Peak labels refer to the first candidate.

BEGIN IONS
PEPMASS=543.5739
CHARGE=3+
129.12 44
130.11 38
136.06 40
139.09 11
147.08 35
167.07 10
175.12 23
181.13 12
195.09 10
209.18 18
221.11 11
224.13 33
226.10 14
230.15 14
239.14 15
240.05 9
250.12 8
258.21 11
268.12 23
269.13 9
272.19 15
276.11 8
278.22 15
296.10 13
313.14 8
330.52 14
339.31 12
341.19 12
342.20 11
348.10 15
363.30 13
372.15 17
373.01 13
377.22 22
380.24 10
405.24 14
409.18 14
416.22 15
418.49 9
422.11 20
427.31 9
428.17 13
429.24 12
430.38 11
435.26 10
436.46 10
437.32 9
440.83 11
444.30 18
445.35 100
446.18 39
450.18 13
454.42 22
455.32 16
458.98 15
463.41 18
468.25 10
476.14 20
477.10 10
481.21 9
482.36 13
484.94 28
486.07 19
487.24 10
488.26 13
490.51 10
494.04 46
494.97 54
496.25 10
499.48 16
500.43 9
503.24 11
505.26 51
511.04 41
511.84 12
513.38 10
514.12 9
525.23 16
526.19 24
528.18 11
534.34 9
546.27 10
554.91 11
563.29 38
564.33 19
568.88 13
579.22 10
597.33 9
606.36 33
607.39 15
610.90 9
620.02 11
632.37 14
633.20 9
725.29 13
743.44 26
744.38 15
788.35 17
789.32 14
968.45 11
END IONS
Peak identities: y1 +K 147.08 | y2 +E 276.11 | y3 +T 377.22 | y4 +Q 505.26 | y5 +T 606.36 | y6 +H 743.44 | y7^2 +Q 436.46 | y8 +P 968.45 | y8^2 484.94 | y11^2 +HAS 632.37 | b13^3 494.97 | y1-H2O 129.12 | b2-H3PO4 167.07 | b3-H3PO4 268.12 | b3-H2O 348.10 | b4-H3PO4 405.24 | b8-H3PO4 788.35 | b9-H3PO4^2 463.41 | y4-NH3 or y13^3 488.26 | b4 or b9-H2O^2 503.24 | precursor-H3PO4^3 511.04 | y5 isotope 607.39 | y6 isotope 744.38
Call: S[Phospho]PTHASPQHTQTEK
Posterior probability: 70%
Close rivals: SPTHAS[Phospho]PQHTQTEK (prob. 25%)
Species: Mus musculus

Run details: The material is from Mus musculus. Acquisition was done on Orbitrap Fusion Lumos. Fragment m/z values are accurate only to about 0.5.